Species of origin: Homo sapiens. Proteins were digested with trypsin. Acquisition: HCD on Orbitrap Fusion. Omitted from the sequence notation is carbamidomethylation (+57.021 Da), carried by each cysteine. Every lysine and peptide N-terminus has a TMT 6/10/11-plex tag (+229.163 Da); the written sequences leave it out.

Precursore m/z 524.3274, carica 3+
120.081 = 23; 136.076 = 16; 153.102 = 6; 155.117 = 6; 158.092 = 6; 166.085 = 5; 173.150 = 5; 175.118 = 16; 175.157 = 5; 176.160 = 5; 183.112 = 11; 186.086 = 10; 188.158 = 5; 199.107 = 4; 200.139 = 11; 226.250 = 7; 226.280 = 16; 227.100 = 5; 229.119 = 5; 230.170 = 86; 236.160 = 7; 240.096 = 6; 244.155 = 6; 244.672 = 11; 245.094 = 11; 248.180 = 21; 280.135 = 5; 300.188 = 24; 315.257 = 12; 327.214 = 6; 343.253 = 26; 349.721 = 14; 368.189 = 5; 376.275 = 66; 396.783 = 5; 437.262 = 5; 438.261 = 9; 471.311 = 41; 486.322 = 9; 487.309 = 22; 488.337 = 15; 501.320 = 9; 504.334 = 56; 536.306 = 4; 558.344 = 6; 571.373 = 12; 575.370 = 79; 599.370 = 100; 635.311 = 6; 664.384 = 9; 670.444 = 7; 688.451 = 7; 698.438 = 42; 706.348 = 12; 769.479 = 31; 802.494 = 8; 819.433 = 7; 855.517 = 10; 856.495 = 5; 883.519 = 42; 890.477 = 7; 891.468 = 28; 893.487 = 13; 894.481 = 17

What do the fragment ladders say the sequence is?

The precursor sits at m/z 524.3274 with charge 3+, so the neutral mass is 1569.960 Da.

y ladder, starting at 19.018 for water plus a proton, read from the C-terminus:
y1 376.275: +357.257 = K(+229.16)
y2 504.334: +128.059 = Q
y3 575.370: +71.036 = A
y4 688.451: +113.081 = L/I
y5 802.494: +114.043 = N
Gap between the last y ion and the whole peptide (MH+): 768.47 = an unresolved gap

b series from the N-terminal end, starting value H+ (1.007):
b1 343.253: +342.246 = L/I with the terminal +229.16
b2 471.311: +128.058 = Q
b3 599.370: +128.059 = Q
b4 698.438: +99.068 = V
b5 769.479: +71.041 = A
b6 883.519: +114.040 = N

The peptide assignment is IQQVANIAQK, for which the calculated mass is 1569.961 Da. The masses do not tell L from I, so that choice is not read from the ladders.

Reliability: 99%
Marked peaks:
y1 376.275
y2 504.334
y3 575.370
y4 688.451
y5 802.494
b1 343.253
b2 471.311
b3 599.370
b4 698.438
b5 769.479
b6 883.519
y2-H2O 486.322
y2-NH3 487.309
y2-NH3^2+ 244.155
y3-NH3 558.344
y4-H2O 670.444
a1 315.257
a3 571.373
a6 855.517
internal AN-CO 158.092
internal AN 186.086
whole tag 230.170